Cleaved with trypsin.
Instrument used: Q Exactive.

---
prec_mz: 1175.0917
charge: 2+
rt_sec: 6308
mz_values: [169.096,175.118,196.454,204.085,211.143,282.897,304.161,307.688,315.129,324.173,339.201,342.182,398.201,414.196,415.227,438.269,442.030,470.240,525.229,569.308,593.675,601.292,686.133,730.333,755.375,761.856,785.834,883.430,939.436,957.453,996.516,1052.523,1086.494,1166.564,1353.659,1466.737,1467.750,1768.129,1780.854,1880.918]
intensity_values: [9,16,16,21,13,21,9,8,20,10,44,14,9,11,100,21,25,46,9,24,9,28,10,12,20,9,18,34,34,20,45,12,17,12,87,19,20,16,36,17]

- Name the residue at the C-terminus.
  Residue: lysine (K).

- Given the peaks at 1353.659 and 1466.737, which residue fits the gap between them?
  The match is leucine or isoleucine (L/I): gap 113.078, residue mass 113.084.

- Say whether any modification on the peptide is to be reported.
  No, nothing to report.

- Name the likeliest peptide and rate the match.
  MPIQVGEQLPAVEVQEGEPGNK, secure, 99%

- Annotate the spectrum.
  y4 415.227, y6 601.292, y7 730.333, y9 957.453, y10 1086.494, y13 1353.659, y14 1466.737, y17 1780.854, b3 342.182, b4 470.240, b5 569.308, b7 755.375, b8 883.430, b9 996.516, y4-NH3 398.201, y9-H2O 939.436, y20-NH3^2 1052.523, b3-H2O 324.173, prec-NH3^2 1166.564, internal PA 169.096, internal PI 211.143, internal GEQ 315.129, internal PIQ 339.201, internal QVGE 414.196, internal PIQV 438.269, y14 M+1 1467.750

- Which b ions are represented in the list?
  b3, b4, b5, b7, b8 and b9.

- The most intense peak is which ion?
  For m/z 415.227, the assignment is y4: the last 4 residues (PGNK), charge 1+.

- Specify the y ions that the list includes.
  y4, y6, y7, y9, y10, y13, y14 and y17.

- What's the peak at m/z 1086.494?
  You are looking at y10 at m/z 1086.494, which corresponds to the last 10 residues (EVQEGEPGNK), charge 1+.